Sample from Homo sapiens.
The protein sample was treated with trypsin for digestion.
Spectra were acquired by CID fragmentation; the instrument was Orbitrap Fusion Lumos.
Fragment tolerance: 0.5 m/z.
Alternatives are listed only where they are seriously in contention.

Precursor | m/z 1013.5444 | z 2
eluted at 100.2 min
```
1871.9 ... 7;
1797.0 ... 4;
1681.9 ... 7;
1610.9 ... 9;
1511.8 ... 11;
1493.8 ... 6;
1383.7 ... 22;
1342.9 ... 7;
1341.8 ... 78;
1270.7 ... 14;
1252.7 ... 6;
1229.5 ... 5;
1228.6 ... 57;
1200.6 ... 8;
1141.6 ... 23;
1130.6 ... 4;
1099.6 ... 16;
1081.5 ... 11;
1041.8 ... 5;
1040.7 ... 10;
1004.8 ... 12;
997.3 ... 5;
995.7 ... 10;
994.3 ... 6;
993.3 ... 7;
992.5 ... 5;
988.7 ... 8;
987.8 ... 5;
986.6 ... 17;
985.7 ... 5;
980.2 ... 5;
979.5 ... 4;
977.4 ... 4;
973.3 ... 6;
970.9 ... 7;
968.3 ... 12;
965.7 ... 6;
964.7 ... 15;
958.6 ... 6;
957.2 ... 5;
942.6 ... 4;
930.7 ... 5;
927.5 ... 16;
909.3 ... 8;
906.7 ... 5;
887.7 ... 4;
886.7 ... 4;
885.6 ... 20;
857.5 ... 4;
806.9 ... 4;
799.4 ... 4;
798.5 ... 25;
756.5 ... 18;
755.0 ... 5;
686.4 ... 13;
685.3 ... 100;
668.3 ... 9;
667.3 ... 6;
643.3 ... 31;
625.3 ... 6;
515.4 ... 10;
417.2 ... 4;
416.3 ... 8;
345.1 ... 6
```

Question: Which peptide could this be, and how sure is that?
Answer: [TMT6plex]-DAVQLETLELPPGC[Carbamidomethyl]VR (0.99)

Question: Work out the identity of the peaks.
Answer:
mz,ion
345.1,b1
416.3,b2
515.4,b3
625.3,b4-H2O
643.3,b4
667.3,y6-H2O
668.3,y6-NH3
685.3,y6
686.4,y6 13C
756.5,b5 or y13^2
798.5,y7
799.4,y7 13C
857.5,a6
885.6,b6
886.7,b6 13C
927.5,y8
958.6,a7
986.6,b7
1004.8,precursor-H2O^2
1040.7,y9
1041.8,y9 13C
1081.5,b8-H2O
1099.6,b8
1141.6,y10
1200.6,a9
1228.6,b9
1229.5,b9 13C
1252.7,y11-H2O
1270.7,y11
1341.8,b10
1342.9,b10 13C
1383.7,y12
1493.8,y13-H2O
1511.8,y13
1610.9,y14
1681.9,y15

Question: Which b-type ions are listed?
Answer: b1, b2, b3, b4, b6, b7, b8, b9 and b10.

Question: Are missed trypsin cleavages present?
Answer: No missed sites.